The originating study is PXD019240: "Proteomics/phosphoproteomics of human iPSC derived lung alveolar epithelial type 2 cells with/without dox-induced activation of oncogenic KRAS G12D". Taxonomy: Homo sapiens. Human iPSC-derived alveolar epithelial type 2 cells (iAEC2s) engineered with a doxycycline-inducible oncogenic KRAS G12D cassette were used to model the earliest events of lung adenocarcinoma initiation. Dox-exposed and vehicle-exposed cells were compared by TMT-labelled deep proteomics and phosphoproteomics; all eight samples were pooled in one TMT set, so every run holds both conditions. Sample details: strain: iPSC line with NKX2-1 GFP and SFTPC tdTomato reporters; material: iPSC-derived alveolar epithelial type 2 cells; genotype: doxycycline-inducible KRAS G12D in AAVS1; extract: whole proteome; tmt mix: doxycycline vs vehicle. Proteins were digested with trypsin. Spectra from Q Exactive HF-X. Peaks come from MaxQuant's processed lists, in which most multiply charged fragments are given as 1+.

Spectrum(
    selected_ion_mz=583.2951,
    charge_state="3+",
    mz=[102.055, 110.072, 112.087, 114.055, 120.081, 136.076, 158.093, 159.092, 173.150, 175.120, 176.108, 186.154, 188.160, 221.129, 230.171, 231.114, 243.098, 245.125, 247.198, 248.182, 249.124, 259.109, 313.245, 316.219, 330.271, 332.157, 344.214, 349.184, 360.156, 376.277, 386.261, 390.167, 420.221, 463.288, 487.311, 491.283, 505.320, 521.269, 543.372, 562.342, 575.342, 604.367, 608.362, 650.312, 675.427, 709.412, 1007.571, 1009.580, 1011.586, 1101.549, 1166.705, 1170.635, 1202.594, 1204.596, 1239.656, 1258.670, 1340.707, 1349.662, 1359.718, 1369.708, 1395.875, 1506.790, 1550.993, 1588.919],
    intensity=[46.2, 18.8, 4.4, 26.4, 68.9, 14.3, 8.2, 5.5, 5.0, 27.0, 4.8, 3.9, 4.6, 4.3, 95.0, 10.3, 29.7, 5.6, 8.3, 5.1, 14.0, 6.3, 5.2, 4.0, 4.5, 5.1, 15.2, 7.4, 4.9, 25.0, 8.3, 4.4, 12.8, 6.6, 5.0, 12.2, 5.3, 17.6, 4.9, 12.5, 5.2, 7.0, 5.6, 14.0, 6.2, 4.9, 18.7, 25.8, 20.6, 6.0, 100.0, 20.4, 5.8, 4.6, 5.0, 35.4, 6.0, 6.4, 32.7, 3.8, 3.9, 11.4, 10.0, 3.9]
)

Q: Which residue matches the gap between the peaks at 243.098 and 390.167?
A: The difference is 147.069, which corresponds to phenylalanine (F), residue mass 147.068.

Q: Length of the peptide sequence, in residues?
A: 13 residues.

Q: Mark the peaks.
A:
230.171 tag ion
120.081 immonium F
102.055 immonium E
243.098 b2+
175.120 y1+
114.055 b1+
1170.635 y8+
1007.571 y7+
521.269 y5+
136.076 immonium Y
650.312 y6+
420.221 y4+
158.093 y1-NH3+
349.184 y3+
1340.707 y10-H2O+
608.362 SYK[TMT6plex] internal
245.125 y2-NH3+
332.157 y3-NH3+
1239.656 y9-H2O+
709.412 TSYK[TMT6plex] internal
112.087 immonium R-NH3
390.167 b3+

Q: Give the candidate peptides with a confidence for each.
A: [Acetyl]-AEFTSYK[TMT6plex]ETASSR - 0.99

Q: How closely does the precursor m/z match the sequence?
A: Since the calculated m/z is 583.2949, the error works out to +0.4 ppm.

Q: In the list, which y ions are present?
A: y1, y3, y4, y5, y6, y7 and y8.